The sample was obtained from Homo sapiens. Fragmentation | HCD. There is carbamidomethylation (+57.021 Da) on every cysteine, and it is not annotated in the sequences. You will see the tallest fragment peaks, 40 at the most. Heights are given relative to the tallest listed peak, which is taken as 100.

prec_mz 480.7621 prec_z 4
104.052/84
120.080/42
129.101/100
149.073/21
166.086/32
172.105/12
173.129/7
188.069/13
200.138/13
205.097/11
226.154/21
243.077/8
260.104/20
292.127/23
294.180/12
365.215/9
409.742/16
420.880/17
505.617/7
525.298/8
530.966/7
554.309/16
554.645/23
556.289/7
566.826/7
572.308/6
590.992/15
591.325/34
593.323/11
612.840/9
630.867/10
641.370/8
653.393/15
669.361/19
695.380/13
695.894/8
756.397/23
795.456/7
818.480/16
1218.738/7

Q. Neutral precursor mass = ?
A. First m/z − 1.00728, then × 4: 1919.019 Da.

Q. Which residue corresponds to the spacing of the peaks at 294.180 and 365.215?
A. Subtraction gives 71.035, which matches the residue mass of alanine (A) (71.037).

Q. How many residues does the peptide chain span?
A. Residue count: 18.

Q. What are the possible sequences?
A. MQASIEKGGSLPKVEAKF
Estimated confidence: 0.99

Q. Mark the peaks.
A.
- 104.052: immonium M
- 120.080: immonium F
- 166.086: y1
- 200.138: int AK
- 226.154: int PK
- 243.077: b2-NH3
- 260.104: b2
- 294.180: y2
- 365.215: y3
- 409.742: y7(2+)
- 525.298: int PKVEA
- 554.309: y16(3+)
- 554.645: y16(3+)+i
- 566.826: y11(2+)
- 593.323: y5
- 630.867: y12(2+)
- 653.393: int PKVEAK
- 695.380: y13(2+)
- 795.456: y15(2+)
- 818.480: y7